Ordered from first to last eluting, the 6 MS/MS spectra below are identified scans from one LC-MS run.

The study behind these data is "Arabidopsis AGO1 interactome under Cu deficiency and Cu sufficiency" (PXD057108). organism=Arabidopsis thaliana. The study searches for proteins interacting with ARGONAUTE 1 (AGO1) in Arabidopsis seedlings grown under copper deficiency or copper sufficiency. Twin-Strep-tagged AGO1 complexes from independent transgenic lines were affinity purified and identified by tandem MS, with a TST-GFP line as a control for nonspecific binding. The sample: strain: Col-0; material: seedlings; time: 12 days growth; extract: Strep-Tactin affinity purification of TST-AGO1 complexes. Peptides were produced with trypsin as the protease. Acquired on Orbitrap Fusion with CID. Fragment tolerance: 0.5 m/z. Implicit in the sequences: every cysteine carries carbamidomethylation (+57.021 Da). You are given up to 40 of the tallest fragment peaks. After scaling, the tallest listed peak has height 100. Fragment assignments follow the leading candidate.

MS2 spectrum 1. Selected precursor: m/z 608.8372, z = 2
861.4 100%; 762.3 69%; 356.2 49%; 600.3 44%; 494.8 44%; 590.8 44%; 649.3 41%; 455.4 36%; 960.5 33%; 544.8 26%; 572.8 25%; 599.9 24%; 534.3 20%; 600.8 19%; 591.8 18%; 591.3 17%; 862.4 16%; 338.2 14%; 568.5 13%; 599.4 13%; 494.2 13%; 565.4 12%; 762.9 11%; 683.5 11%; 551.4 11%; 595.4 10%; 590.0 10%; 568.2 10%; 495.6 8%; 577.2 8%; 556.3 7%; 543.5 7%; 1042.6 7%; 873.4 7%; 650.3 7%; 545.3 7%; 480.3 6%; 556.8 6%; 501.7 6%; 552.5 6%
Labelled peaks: 534.3 (y5+) | 649.3 (y6+ +D) | 762.3 (y7+ +I) | 861.4 (y8+ +V) | 960.5 (y9+ +V) | 544.8 (y10++ +K) | 356.2 (b4+) | 455.4 (b5+ +V) | 568.5 (b6+ +I) | 683.5 (b7+ +D) | 1042.6 (b11+) | 338.2 (b4-H2O+) | 551.4 (b6-NH3+) | 600.3 (precursor-H2O++) | 650.3 (y6+ M+1) | 862.4 (y8+ M+1)
Best match: GAKVVIDSNTGR (99%)

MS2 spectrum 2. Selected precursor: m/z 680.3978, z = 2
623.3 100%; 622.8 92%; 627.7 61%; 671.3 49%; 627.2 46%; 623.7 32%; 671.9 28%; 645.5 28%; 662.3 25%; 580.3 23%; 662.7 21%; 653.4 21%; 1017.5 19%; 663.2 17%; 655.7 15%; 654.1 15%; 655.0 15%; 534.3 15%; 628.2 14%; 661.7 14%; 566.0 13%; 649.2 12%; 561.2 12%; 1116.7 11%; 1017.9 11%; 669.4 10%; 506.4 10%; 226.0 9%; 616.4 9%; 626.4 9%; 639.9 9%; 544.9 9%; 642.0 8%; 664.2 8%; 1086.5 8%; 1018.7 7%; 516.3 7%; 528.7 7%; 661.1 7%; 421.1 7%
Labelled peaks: 1017.5 (y9+) | 1116.7 (y10+ +V) | 623.3 (y11++ +K) | 226.0 (b2-H2O+) | 669.4 (b6-H2O+) | 671.3 (precursor-H2O++)
Best match: DKVTNETIALKK (90%)

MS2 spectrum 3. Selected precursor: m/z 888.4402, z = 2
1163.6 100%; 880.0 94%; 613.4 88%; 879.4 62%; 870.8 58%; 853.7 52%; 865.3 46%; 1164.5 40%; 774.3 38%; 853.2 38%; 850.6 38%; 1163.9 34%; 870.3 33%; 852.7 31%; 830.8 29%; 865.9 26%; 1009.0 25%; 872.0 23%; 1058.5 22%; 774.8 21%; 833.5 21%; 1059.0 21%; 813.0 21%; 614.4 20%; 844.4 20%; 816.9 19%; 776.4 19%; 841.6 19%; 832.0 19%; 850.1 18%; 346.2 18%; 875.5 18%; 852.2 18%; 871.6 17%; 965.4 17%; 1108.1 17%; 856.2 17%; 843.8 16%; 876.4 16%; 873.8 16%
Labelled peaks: 346.2 (y3+ +GNR) | 1163.6 (y11+) | 613.4 (b5+) | 776.4 (b6+ +Y) | 833.5 (b7+ +G) | 879.4 (precursor-H2O++) | 614.4 (b5+ M+1)
Best match: RLEVDYGLSGPNEGNR (90%)

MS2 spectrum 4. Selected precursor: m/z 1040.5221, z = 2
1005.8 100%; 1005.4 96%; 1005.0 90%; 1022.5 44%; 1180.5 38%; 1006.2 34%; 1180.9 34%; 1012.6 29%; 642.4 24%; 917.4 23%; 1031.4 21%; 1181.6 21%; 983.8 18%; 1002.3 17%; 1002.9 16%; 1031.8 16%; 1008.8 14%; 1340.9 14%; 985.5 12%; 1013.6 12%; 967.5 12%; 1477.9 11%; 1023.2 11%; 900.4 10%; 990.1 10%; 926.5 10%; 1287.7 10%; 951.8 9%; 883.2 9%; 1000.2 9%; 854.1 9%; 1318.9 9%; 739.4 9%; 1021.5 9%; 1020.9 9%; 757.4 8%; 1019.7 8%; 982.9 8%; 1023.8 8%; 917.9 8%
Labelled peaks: 642.4 (y5+) | 757.4 (y6+ +D) | 1012.6 (y9+ +PAS) | 1180.5 (y11+ +PA) | 1340.9 (y12+ +C) | 1477.9 (y13+ +H) | 854.1 (y15++ +QT) | 900.4 (b7+) | 883.2 (b7-NH3+) | 739.4 (y13++ or y6-H2O+) | 1031.4 (precursor-H2O++) | 1013.6 (y9+ M+1)
Best match: EMIQTHCPAPASDIQILR (90%)

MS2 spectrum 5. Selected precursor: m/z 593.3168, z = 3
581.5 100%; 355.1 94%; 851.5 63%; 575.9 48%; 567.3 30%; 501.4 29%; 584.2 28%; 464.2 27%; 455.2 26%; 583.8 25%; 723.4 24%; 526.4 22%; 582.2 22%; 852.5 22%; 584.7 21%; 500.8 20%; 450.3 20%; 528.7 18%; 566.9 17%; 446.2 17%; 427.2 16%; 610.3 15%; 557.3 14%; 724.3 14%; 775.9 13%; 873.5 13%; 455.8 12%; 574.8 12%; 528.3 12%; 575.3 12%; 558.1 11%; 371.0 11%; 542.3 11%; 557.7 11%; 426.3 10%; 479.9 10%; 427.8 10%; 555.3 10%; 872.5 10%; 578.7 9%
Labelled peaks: 610.3 (y5+) | 723.4 (y6+ +L) | 851.5 (y7+ +Q) | 426.3 (y7++) | 526.4 (y9++ +TV) | 464.2 (b8++) | 528.3 (b9++ +Q) | 355.1 (b3-H2O+) | 575.9 (b10-H2O++) | 581.5 (y10-H2O++ or b5-H2O+) | 724.3 (y6+ M+1) | 852.5 (y7+ M+1)
Best match: EKDILQTVQLNDYAK (90%)

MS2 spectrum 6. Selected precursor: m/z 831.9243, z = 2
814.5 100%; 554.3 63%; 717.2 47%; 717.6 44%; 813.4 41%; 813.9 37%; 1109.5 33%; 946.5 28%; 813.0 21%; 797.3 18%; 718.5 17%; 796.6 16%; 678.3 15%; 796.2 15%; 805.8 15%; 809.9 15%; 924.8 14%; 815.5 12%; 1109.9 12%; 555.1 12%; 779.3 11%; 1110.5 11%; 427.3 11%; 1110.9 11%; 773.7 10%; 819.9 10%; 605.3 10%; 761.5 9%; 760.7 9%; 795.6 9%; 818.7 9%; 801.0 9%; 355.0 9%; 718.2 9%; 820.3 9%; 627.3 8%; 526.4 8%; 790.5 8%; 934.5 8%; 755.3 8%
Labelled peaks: 605.3 (y5+) | 946.5 (y8+ +IPM) | 1109.5 (y9+ +Y) | 678.3 (y11++ +FV) | 554.3 (b5+) | 717.2 (b6+ +Y) | 813.4 (b7-NH3+) | 427.3 (a4+) | 526.4 (a5+)
Best match: [-17.0265]-QPVFVYIPMMGELR (90%)